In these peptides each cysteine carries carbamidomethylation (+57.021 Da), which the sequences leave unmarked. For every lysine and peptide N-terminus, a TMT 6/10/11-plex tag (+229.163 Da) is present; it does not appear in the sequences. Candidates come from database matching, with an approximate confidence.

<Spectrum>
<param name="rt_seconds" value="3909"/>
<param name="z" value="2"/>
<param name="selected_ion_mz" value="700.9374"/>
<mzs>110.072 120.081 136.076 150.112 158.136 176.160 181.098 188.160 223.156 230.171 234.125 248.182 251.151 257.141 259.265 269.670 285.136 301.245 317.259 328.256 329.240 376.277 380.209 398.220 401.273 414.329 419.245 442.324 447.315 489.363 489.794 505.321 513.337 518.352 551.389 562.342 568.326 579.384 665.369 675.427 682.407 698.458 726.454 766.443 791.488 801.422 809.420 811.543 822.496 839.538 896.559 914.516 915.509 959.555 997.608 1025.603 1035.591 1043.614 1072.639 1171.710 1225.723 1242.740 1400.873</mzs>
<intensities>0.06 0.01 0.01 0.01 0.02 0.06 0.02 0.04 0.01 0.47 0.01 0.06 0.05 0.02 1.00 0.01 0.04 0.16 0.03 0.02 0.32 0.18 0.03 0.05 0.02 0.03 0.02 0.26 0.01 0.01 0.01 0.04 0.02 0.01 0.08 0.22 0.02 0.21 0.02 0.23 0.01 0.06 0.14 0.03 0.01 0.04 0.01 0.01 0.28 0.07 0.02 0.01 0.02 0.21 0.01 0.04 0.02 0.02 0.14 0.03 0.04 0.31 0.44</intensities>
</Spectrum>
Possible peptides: {"VLHFLGEK": "99%"}
Chemical formula: C61[13C]8H111N13[15N]2O15
Error: +0.7 ppm
Neutral mass: 1399.860 Da
Order taken from the database: none
Fragment ions:
  110.072 H immonium
  120.081 F immonium
  223.156 internal LH-CO
  230.171 intact tag
  251.151 internal LH
  257.141 internal HF-CO
  285.136 internal HF
  301.245 a1
  329.240 b1
  376.277 y1
  398.220 internal LHF
  414.329 a2
  442.324 b2
  505.321 y2
  551.389 a3
  562.342 y3
  579.384 b3
  675.427 y4
  698.458 a4
  726.454 b4
  811.543 a5
  822.496 y5
  839.538 b5
  896.559 b6
  959.555 y6
  997.608 a7
  1025.603 b7
  1072.639 y7
  1400.873 prec

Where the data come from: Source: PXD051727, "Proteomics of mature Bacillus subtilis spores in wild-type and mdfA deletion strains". Sample: Bacillus subtilis PY79. Sample conditions: strain: PY79; material: mature spores; extract: high pH reversed-phase peptide fraction; fraction: 7. Proteins were digested with trypsin. Run on Orbitrap Fusion.